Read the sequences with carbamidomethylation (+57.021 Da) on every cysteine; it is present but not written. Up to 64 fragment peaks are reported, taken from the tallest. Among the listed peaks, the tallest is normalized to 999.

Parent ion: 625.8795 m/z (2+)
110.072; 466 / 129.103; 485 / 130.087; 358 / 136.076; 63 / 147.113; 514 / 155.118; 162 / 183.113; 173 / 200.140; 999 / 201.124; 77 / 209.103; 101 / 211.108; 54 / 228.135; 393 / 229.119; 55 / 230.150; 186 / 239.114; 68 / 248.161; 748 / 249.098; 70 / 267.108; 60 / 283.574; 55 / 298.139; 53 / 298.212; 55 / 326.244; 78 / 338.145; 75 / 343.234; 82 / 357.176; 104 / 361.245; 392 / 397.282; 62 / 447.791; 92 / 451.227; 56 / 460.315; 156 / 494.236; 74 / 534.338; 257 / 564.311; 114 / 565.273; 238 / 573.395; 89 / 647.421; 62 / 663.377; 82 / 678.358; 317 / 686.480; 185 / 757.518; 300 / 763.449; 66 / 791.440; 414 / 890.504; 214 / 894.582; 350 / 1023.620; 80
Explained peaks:
y(1)	147.113
y(2)	248.161
y(3)	361.245
y(4)	460.315
y(5)	573.395
y(6)	686.480
y(7)	757.518
y(8)	894.582
y(8)^2	447.791
y(9)	1023.620
b(2)	228.135
b(3)	357.176
b(4)	494.236
b(5)	565.273
b(6)	678.358
b(7)	791.440
b(8)	890.504
y(1)-H2O	129.103
y(1)-NH3	130.087
y(2)-H2O	230.150
y(3)-H2O	343.234
b(2)-NH3	211.108
a(2)	200.140
a(7)	763.449
internal HA	209.103
internal EH-CO	239.114
internal EH-H2O	249.098
internal EH	267.108
internal ALL	298.212
internal LLV	326.244
internal EHA	338.145
internal ALLV	397.282
internal LEHA	451.227
immonium H	110.072
Proposed peptide: NLEHALLVLTK
Estimated confidence: 0.99
Modifications: none
Elemental formula: C57H99N15O16
Calculated mass: 1249.7394 Da
Share of listed intensity explained: 87%
Cleavages seen: 9 of 10
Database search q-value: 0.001
From protein: Cyclic di-AMP receptor B (darB, O31698)
Cleavage: one end was not made by the enzyme
Residues whose order the peaks leave open: N1-L2

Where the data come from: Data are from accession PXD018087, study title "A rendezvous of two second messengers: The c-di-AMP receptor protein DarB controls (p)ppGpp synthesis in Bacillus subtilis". The biological source of the sample is Bacillus subtilis subsp. subtilis str. 168. Pull-down eluates separated by SDS-PAGE; gel bands in-gel trypsin digested, C18 StageTip cleanup; nano-RSLC on Acclaim PepMap C18 50 cm column; Q Exactive HF or LTQ Orbitrap Velos, data-dependent top10 HCD. Conditions of this sample: strain: 168; material: affinity pull-down eluate; extract: SDS-PAGE gel band, in-gel trypsin digest. Enzyme used for proteolysis: trypsin. MS/MS fragmentation: HCD.